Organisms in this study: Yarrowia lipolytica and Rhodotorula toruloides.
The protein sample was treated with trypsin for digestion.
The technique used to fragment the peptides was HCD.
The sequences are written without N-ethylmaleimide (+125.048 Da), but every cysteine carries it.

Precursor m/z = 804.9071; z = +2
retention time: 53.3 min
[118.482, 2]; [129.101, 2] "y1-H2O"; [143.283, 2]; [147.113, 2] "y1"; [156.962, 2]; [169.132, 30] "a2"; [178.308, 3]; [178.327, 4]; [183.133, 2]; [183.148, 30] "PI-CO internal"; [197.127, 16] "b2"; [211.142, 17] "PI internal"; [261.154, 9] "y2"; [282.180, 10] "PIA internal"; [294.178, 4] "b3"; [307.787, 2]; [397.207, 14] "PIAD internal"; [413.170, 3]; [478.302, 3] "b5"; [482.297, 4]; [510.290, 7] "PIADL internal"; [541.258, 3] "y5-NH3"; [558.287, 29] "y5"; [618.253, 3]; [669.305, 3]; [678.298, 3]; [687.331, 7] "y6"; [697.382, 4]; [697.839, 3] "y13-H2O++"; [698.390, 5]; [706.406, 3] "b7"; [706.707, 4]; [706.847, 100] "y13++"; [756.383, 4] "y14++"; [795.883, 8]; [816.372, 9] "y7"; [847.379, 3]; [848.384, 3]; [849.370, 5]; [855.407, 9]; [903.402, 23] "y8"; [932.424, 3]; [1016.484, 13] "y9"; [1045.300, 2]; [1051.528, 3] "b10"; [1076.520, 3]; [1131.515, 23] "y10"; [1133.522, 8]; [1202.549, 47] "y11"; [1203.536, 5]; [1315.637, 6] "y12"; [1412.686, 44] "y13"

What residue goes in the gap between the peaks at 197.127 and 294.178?
Gap: 97.051 | Match: proline (P) | Residue mass: 97.053

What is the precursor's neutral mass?
Using (m/z − 1.00728) × 2, the mass is 1607.800 Da.

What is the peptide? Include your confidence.
PVPIADLSEEPAENK (confident)

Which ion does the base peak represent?
That peak, m/z 706.847, is y13++: the last 13 residues (PIADLSEEPAENK), charge 2+.

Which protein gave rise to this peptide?
BY PROTMAP: gi|472582241|gb|EMS19937.1| RanBP1 domain containing protein [Rhodosporidium toruloides NP11] gi|647399656|emb|CDR44554.1| RHTO0S09e06150g1_1 [Rhodosporidium toruloides] (FGENESH: predicted gene_11.90, A0A0K3CLA5, Rhodotorula toruloides), residues 301 to 315 (other genes whose proteins hold it: 2).

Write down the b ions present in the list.
b2, b3, b5, b7 and b10.